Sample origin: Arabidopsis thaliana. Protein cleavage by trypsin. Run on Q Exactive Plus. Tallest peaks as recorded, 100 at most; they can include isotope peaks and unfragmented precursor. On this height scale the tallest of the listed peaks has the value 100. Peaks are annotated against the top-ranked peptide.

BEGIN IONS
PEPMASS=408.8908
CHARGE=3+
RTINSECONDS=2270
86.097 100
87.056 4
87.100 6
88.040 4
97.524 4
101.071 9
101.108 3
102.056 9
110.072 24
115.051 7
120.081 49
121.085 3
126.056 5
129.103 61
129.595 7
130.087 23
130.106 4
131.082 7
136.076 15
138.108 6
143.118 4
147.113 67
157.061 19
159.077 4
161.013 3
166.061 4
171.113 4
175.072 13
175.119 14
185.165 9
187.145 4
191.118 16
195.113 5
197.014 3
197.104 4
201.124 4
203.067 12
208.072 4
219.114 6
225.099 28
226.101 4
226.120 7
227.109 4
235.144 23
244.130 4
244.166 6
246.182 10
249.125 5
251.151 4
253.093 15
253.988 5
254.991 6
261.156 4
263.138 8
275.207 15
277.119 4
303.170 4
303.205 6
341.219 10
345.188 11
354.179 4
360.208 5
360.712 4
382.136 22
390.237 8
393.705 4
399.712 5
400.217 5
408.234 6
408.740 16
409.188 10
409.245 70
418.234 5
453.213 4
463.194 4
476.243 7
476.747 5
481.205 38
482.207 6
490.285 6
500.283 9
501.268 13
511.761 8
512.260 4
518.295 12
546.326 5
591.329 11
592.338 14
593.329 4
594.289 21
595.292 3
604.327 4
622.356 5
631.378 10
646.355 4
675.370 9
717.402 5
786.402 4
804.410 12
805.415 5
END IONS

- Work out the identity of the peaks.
  immonium L/I = 86.097 | immonium L/I 13C = 87.100 | a1 = 88.040 | immonium Q = 101.071 | immonium K = 101.108 | immonium E = 102.056 | immonium H = 110.072 | y1-H2O = 129.103 | y2-NH3++ = 129.595 | y1-NH3 = 130.087 | y1-H2O 13C = 130.106 | y2++ = 138.108 | y1 = 147.113 | a2 = 225.099 | a2 13C = 226.101 | internal DK = 244.130 | b2 = 253.093 | y2 = 275.207 | b6-H2O++ = 345.188 | b3 = 382.136 | y3 = 390.237 | a4 = 453.213 | b4-H2O = 463.194 | b4 = 481.205 | b4 13C = 482.207 | y4-H2O = 500.283 | y4-NH3 = 501.268 | y4 = 518.295 | b5 = 594.289 | b5 13C = 595.292 | y5 = 631.378

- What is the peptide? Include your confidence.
  DHEVLLQDKK (prob. 0.99)
Likely interfering peptide: SDAFEEKDGVK [z=3] - b2 = 203.067 | y2 = 246.182 | y3 = 303.205 | y5 = 546.326 | y6 = 675.370 | y7 = 804.410